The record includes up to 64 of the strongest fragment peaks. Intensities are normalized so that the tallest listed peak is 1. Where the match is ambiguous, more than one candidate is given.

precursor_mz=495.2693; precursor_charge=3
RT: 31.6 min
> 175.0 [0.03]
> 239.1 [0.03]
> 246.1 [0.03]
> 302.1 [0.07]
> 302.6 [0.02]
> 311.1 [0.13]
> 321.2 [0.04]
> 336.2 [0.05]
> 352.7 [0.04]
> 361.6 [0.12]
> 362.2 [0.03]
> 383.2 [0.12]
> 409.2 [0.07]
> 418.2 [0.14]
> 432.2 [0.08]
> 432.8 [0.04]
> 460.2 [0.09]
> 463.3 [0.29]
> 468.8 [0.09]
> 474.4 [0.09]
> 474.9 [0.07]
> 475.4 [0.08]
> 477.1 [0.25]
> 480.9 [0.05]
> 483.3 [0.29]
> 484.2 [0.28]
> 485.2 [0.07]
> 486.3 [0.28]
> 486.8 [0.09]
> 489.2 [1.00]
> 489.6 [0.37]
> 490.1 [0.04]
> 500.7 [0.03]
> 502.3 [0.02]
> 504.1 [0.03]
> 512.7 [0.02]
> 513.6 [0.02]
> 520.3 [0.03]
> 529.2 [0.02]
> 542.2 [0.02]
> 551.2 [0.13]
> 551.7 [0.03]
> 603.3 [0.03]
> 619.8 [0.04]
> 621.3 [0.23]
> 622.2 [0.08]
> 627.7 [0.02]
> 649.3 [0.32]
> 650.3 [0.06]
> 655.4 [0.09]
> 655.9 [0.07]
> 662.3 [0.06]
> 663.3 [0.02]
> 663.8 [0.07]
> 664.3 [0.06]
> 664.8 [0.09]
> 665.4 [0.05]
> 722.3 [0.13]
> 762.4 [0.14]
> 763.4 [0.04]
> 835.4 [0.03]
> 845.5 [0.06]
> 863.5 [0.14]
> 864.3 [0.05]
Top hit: (+304.21)-AGSELTHTHAR 99%
Monoisotopic mass: 1482.7864 Da | Precursor error: -0.2 ppm | Explained intensity: 54% | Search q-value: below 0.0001 | Protein match: Exodeoxyribonuclease 7 large subunit (xseA, A0A291QFH6) | Location: 340-350 | Protein's organism: Streptomyces formicae | Measured neutral mass: 1482.786 Da | Order not fixed by the main ion series: A1-S3
Peaks accounted for:
175.0	y1 +R
246.1	y2 +A
383.2	y3 +H
484.2	y4 +T
621.3	y5 +H
311.1	y5^2
722.3	y6 +T
361.6	y6^2
835.4	y7 +L
418.2	y7^2
520.3	b3 +(+304.21)-AGS
649.3	b4 +E
762.4	b5 +L
863.5	b6 +T
432.2	b6^2
500.7	b7^2 +H
551.2	b8^2 +T
619.8	b9^2 +H
655.4	b10^2 +A
603.3	y5-18
502.3	b3-18
845.5	b6-18
489.2	precursor-18^3
485.2	y4 isotope
622.2	y5 isotope
650.3	b4 isotope
763.4	b5 isotope
864.3	b6 isotope

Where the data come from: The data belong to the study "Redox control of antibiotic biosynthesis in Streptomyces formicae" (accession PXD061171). The sample material stems from Streptomyces formicae. Protein digestion was performed with trypsin. The spectra come from Orbitrap Eclipse, and fragmentation was by CID. Expect fragment mass errors of up to 0.5 m/z.